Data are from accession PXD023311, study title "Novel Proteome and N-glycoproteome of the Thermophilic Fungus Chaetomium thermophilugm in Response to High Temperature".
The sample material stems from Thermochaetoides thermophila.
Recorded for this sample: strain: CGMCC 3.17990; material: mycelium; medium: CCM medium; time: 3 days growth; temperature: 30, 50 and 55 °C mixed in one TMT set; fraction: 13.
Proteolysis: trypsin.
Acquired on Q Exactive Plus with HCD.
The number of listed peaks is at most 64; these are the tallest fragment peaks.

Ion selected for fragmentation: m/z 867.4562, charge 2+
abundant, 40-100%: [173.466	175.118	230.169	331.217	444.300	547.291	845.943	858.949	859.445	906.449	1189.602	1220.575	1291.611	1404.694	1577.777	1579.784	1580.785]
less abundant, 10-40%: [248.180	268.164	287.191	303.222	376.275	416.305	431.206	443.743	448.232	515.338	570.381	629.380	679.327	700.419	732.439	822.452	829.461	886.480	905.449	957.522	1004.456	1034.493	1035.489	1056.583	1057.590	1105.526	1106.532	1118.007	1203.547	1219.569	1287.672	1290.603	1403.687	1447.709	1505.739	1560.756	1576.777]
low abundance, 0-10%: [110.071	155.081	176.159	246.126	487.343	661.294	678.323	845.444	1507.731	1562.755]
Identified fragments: whole tag at 230.169, b1 at 331.217, y1 at 175.118, b2 at 444.300, b3 at 515.338, y8 at 905.449, b4 at 629.380, a1 at 303.222, b8 at 957.522, b6 at 829.461, y9 isotope at 1035.489, y3 at 448.232, y12 at 1290.603, b5 at 700.419, y11 at 1219.569, y9 at 1034.493, b9 at 1056.583, y10 at 1105.526, a2 at 416.305, y3-NH3 at 431.206, b7 at 886.480, y13 at 1403.687, a3 at 487.343, y5 at 678.323, y5-NH3 at 661.294
Rank 1: [TMT6plex]-TLANAEGAVTEC[Carbamidomethyl]IR
Est. probability: 99%
Other contenders: none in contention
Chemical formula: C69[13C]4H125N20[15N]O25S
Share of listed intensity explained: 36%
Species: Chaetomium thermophilum